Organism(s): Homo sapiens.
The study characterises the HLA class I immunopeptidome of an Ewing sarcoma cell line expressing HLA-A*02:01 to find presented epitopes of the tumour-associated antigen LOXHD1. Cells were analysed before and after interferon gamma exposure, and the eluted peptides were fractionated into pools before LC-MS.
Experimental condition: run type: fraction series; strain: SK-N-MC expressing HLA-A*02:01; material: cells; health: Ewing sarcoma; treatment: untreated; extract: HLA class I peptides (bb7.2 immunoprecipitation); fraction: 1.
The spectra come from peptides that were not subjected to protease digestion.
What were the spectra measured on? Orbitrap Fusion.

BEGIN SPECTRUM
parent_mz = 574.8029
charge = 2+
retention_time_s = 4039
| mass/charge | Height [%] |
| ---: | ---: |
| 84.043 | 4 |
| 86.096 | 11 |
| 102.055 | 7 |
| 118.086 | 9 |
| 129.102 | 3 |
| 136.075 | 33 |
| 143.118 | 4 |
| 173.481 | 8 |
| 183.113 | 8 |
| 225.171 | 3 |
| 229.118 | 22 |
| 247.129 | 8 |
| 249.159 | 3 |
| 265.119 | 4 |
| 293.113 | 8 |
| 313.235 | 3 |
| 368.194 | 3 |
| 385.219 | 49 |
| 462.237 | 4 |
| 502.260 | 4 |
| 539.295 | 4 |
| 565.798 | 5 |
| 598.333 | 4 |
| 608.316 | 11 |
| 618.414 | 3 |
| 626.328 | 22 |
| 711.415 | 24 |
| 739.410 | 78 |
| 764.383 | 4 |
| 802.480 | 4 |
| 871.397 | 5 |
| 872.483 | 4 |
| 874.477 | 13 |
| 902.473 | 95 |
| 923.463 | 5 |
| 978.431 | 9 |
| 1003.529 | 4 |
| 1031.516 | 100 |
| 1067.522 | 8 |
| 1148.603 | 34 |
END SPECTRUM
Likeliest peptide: RLDPGSLYEV
Certainty: 99%
Other contenders: n/a
Mods: none | Mass error: +3.4 ppm | Explained intensity: 87% | Bonds covered: 6 of 9 | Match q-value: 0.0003 | From protein: Brother of CDO (BOC, Q9BWV1) | Neutral mass: 1147.591 Da | Residues the ladder does not order: R1-D3, P4-G5
Fragment matches: [(84.043, "imm E-H2O"), (86.096, "imm L/I"), (102.055, "imm E"), (118.086, "y1"), (136.075, "imm Y"), (229.118, "y2-H2O"), (247.129, "y2"), (265.119, "int YE-CO"), (293.113, "int YE"), (368.194, "b3-NH3"), (385.219, "b3"), (539.295, "b5"), (565.798, "precursor-H2O 2+"), (598.333, "a6"), (608.316, "b6-H2O"), (626.328, "b6"), (711.415, "a7"), (739.410, "b7"), (764.383, "y7"), (874.477, "a8"), (902.473, "b8"), (1031.516, "b9"), (1148.603, "precursor")]